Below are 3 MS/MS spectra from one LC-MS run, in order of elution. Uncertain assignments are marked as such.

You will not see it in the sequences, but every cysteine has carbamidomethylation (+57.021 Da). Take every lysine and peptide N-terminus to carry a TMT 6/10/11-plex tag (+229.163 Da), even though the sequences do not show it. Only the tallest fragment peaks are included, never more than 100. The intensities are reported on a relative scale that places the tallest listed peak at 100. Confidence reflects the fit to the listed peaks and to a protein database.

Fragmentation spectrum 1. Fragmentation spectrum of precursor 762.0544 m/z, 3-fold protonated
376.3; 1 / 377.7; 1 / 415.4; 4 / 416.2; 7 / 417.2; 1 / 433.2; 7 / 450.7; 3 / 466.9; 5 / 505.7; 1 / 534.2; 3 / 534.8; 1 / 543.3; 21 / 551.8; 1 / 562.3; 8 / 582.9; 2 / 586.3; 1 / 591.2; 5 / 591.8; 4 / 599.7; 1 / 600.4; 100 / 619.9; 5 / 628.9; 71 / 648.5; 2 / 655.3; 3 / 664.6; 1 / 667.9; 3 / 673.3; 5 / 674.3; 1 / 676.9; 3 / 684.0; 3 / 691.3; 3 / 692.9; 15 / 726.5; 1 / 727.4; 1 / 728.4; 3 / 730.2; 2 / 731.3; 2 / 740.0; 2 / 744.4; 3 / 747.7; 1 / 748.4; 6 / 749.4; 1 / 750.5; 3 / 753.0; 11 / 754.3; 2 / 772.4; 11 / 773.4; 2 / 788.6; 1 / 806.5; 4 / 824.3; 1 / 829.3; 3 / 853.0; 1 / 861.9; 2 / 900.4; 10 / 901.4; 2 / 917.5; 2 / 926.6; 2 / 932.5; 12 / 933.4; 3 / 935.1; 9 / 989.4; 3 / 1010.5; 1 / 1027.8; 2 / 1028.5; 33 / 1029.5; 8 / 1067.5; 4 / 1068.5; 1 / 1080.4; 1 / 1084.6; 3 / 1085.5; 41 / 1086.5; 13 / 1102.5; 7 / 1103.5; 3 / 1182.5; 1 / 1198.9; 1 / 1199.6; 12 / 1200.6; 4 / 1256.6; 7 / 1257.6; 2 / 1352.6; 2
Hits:
1. GEP(ox)GSVGAQGPP(ox)GPSGEEGK (0.75)
Precursor neutral mass: 2283.141 Da
Ion assignments: 600.4 y10++, 628.9 y11++, 1085.5 b10, 1028.5 b9, 543.3 b10++, 692.9 y12++, 1086.5 b10 isotope, 1199.6 y10, 932.5 y7, 772.4 b6, 900.4 b8, 935.1 y18++, 562.3 y3, 1029.5 b9 isotope, 1102.5 y9, 433.2 y2, 1256.6 y11, 748.4 y5, 466.9 y7++, 806.5 y15++, 1067.5 b10-H2O, 1200.6 y10 isotope, 676.9 b13++, 744.4 a6, 728.4 y13++, 933.4 y7 isotope, 829.3 b7, 534.2 b10-H2O++, 1103.5 y9 isotope, 1084.6 y9-H2O, 691.3 y4, 667.9 b13-H2O++, 989.4 y8, 655.3 b5-H2O, 582.9 b11-H2O++, 1257.6 y11 isotope, 1352.6 b13, 861.9 b17++, 901.4 b8 isotope, 773.4 b6 isotope, 749.4 y5 isotope

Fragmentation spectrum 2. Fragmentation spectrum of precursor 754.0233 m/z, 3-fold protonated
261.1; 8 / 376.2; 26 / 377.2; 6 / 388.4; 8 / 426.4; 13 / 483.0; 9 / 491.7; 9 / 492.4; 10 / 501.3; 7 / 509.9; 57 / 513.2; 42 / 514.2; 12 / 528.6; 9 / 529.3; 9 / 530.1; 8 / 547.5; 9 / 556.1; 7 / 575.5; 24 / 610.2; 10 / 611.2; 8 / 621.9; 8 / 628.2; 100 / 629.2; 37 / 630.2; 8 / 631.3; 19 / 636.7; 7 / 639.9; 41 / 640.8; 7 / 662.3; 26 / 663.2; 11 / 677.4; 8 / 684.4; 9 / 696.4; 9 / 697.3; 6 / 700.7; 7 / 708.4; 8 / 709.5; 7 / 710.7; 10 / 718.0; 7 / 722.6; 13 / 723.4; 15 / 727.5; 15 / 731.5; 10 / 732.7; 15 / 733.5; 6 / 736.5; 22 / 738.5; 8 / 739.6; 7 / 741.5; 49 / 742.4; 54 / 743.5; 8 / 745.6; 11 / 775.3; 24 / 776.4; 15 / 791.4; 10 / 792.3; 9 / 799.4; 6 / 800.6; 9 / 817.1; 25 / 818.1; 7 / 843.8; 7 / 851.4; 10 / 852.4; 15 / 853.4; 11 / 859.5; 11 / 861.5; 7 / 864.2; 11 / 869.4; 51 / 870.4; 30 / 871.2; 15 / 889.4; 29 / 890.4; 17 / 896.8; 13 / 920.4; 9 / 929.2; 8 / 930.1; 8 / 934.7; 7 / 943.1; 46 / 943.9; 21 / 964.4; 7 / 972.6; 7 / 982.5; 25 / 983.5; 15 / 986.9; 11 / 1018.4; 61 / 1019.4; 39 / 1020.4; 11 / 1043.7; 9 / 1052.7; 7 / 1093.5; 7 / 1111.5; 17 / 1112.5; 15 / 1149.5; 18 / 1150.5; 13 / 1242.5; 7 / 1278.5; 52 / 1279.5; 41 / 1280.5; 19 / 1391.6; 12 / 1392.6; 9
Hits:
1. MEGDLNEMEIQLN(deam)HSNR (0.95)
Precursor neutral mass: 2259.048 Da | Residues whose order the peaks leave open: M1-D4
Ion assignments: 628.2 y5, 1018.4 b7, 509.9 b7++, 1278.5 b9, 869.4 y7, 741.5 y6, 943.1 b14++, 513.2 y4, 639.9 b9++, 1279.5 b9 isotope, 1019.4 b7 isotope, 629.2 y5 isotope, 870.4 y7 isotope, 889.4 b6, 662.3 b4, 376.2 y3, 817.1 b12++, 982.5 y8, 575.5 b8++, 775.3 b5, 1149.5 b8, 1111.5 y9, 890.4 b6 isotope, 776.4 b5 isotope, 1112.5 y9 isotope, 983.5 y8 isotope, 1150.5 b8 isotope, 514.2 y4 isotope, 1391.6 b10, 663.2 b4 isotope, 986.9 b15++, 610.2 y5-H2O, 491.7 y8++, 529.3 b3-H2O, 1043.7 b16++, 696.4 b10++, 1392.6 b10 isotope, 621.9 y10++, 677.4 y11-H2O++, 556.1 y9++, 1093.5 y9-H2O, 1242.5 y10, 964.4 y8-H2O, 861.5 a6, 377.2 y3 isotope

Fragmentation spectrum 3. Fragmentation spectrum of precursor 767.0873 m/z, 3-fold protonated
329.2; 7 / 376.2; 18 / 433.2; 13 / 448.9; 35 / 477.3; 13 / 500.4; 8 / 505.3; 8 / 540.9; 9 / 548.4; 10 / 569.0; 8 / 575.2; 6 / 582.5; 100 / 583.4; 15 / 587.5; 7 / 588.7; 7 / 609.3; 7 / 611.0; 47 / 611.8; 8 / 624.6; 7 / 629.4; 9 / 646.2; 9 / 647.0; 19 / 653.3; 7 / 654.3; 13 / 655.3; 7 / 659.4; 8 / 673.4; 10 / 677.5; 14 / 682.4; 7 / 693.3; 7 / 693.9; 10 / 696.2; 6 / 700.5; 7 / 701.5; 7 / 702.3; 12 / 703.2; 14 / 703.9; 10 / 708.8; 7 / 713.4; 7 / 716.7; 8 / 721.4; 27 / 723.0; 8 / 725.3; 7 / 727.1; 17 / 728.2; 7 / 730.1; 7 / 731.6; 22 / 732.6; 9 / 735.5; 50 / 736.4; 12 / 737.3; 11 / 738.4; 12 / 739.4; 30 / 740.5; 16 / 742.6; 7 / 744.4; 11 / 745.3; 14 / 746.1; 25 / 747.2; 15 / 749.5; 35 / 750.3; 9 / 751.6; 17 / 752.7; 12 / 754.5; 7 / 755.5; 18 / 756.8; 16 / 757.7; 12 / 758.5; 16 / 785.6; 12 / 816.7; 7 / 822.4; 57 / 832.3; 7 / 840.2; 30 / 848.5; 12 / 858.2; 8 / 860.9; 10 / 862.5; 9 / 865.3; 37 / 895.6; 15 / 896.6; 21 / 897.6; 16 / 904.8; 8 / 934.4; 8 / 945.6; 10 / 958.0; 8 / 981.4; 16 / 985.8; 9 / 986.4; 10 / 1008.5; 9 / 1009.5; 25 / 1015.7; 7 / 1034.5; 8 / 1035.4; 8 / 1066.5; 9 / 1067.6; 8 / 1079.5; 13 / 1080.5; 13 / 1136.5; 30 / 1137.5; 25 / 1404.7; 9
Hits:
1. VGPP(ox)GPSGNAGPP(ox)GPP(ox)GPVGK (0.60)
2. VGPP(ox)GPSGNAGPP(ox)GP(ox)PGPVGK (0.10)
Same sequence; the site is what is uncertain.
Precursor neutral mass: 2298.240 Da
Ion assignments, assuming the first: 582.5 y10++, 611.0 y11++, 448.9 y7++, 1136.5 b11, 1137.5 b11 isotope, 896.6 y7, 376.2 y1, 897.6 y7 isotope, 433.2 y2, 477.3 y8++, 1079.5 b10, 702.3 b14++, 986.4 y20++, 1008.5 b9, 1066.5 y9, 646.2 y12++, 629.4 y4, 569.0 b11++, 329.2 b1, 653.3 b5, 693.3 b14-H2O++

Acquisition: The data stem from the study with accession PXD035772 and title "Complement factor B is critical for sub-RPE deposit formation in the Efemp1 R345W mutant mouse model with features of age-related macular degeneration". Taxon: Mus musculus. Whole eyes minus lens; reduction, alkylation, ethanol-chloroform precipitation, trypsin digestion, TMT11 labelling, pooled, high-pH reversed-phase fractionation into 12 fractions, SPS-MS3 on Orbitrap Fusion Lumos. Digestion was done with trypsin. Instrument used: Orbitrap Fusion Lumos. Fragmentation used: CID. The fragment scans are low resolution (about ±0.5 m/z).